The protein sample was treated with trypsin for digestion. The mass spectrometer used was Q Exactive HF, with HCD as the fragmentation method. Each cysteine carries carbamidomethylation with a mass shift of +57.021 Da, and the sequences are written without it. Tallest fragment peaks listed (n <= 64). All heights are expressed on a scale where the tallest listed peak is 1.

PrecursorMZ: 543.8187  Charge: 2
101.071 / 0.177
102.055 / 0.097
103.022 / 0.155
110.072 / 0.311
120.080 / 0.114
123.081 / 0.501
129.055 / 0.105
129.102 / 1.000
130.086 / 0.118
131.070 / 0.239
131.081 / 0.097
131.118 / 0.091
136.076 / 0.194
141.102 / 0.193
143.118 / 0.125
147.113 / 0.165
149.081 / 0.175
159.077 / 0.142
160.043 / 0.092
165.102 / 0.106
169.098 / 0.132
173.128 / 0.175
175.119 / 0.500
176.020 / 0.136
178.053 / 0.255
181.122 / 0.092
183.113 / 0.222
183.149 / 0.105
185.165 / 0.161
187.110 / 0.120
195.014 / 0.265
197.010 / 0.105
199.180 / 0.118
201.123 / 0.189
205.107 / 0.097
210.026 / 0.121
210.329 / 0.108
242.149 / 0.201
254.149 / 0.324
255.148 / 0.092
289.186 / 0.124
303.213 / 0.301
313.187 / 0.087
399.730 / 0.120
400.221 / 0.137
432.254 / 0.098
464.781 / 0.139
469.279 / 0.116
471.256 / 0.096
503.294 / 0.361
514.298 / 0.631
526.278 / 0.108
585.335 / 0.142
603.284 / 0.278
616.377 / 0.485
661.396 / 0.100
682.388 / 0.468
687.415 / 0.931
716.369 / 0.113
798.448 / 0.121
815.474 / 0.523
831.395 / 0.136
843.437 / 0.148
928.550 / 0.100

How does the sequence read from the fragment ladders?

The 2+ precursor at m/z 543.8187 corresponds to a neutral mass of 1085.623 Da.

y series, C-terminal end first, starting from the mass of water plus a proton (19.018):
y1 175.119: +156.101 = R
y2 303.213: +128.094 = K
y3 432.254: +129.041 = E
y4 503.294: +71.040 = A
y5 616.377: +113.083 = L/I
y6 687.415: +71.038 = A
y7 815.474: +128.059 = Q
y8 928.550: +113.076 = L/I
From the end of the y ladder to the whole peptide (MH+): 158.08 = a gap (could be A + S, or G + T, in either order)

b ladder as read from the N-terminus, with a proton (1.007) as the base:
b2 159.077: +158.070 = a gap (could be A + S, or G + T, in either order)
b4 400.221: +241.144 = a gap (could be L/I + Q, in either order)
b5 471.256: +71.035 = A

That gives [gap 158.070]LQALAEKR; these steps do not settle the rest. Each L may be isoleucine.

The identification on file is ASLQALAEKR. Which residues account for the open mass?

158.070: AS, 158.069 by calculation
Total: 1085.619 Da calculated, 1085.623 Da from the precursor.

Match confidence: 99%
Interpreted peaks: {"175.12": "y1", "303.21": "y2", "432.25": "y3", "503.29": "y4", "616.38": "y5", "687.42": "y6", "815.47": "y7", "928.55": "y8", "464.78": "y8++", "159.08": "b2", "400.22": "b4", "471.26": "b5", "798.45": "y7-NH3", "399.73": "y7-NH3++", "254.15": "b3-H2O", "131.08": "a2", "313.19": "int LQA", "101.07": "imm Q", "102.06": "imm E"}